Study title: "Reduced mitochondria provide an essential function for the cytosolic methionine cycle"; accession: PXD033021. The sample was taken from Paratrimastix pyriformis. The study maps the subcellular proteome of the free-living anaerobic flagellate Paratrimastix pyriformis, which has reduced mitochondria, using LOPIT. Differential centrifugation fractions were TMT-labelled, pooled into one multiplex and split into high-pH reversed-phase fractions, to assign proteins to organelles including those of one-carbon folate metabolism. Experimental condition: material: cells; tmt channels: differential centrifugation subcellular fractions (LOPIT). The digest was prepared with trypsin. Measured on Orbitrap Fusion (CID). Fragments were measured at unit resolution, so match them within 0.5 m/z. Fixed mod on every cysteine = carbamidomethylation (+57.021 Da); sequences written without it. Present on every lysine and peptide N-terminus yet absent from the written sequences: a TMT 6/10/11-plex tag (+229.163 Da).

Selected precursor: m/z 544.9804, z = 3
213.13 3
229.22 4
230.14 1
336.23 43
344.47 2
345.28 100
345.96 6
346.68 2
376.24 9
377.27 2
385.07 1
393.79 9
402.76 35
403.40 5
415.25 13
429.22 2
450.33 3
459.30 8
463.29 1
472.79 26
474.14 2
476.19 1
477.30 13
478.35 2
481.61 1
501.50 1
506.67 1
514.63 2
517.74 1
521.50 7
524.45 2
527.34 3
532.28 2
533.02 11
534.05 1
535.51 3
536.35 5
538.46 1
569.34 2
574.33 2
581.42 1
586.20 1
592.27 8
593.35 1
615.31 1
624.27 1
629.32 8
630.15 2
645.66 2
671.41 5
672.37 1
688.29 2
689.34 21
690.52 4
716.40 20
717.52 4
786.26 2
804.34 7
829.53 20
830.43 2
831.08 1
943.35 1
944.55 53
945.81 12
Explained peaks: y4++ = 345.28; y1 = 376.24; y1 isotope = 377.27; y5-H2O++ = 393.79; y5++ = 402.76; b5++ = 415.25; y6-H2O++ = 450.33; b6++ = 472.79; y2 = 477.30; y2 isotope = 478.35; b7++ = 521.50; y7++ = 533.02; y3 = 592.27; y3 isotope = 593.35; b9++ = 629.32; y4-H2O = 671.41; y4-H2O isotope = 672.37; y4 = 689.34; y4 isotope = 690.52; b4 = 716.40; b4 isotope = 717.52; y5 = 804.34; b5 = 829.53; b5 isotope = 830.43; b6 = 944.55
Candidate: LEPFIDPDTK
Confidence in the match: 99%
Chemical formula: C70[13C]8H123N13[15N]2O22; Precursor error: +1.1 ppm; Matched intensity: 74%; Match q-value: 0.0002; From protein: C2 domain-containing protein (PAPYR_7348, A0ABQ8UD42); Position in protein: 384-393; Organism: Paratrimastix pyriformis; Measured neutral mass: 1631.919 Da